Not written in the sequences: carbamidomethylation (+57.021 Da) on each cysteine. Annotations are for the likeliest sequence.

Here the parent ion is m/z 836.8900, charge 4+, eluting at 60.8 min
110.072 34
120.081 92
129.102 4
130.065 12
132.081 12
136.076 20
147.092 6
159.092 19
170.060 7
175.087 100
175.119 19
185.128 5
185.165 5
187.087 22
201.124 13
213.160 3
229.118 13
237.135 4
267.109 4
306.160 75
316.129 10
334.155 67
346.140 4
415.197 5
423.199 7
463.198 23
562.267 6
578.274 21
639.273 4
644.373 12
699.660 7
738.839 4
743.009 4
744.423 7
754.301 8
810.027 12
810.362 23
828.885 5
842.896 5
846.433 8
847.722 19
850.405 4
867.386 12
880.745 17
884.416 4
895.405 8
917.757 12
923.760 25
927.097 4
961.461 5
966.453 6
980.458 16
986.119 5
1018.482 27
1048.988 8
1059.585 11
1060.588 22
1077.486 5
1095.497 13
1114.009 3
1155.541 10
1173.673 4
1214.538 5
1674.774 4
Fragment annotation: {"F immonium": 120.081, "FW-CO internal": 306.160, "FW internal": 334.155, "H immonium": 110.072, "y9": 1018.482, "y25+++": 923.760, "y22+++ iso1": 810.362, "FWE internal": 463.198, "y10++": 578.274, "Y immonium": 136.076, "W immonium": 159.092, "y1": 175.119, "y23+++": 847.722, "y24+++": 880.745, "y18++": 980.458, "EV internal": 229.118, "IS internal": 201.124, "y5": 644.373, "y22+++": 810.027, "y10": 1155.541, "WE internal": 316.129, "y16++": 895.405, "y19++": 1048.988, "y7": 846.433, "HGID internal": 423.199, "y19+++": 699.660, "FWEV internal": 562.267, "y22++": 1214.538, "y8": 961.461, "WEV internal": 415.197, "VI-CO internal": 185.165, "y15-H2O++": 828.885, "y13++": 738.839, "b15++": 884.416, "EH internal": 267.109, "y15": 1674.774, "VI internal": 213.160}
Proposed sequence: [Carbamyl]-AKFWEVISDEHGIDPTGTYHGDSDLQLDR [98%]
Modified residues: carbamylation on the N-terminus
Matched intensity: 68%
Bond coverage: 16 of 28
Taxon: Homo sapiens
Neutral mass: 3343.531 Da
Residues whose order the peaks leave open: A1-W4, S8-E10, G12-I13, G17-Y19, S23-D24, L25-D28

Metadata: Biological source: Homo sapiens. The sample: strain: HEK293; material: cells; method: SILAC labelling; fraction: 03. MS/MS fragmentation: HCD.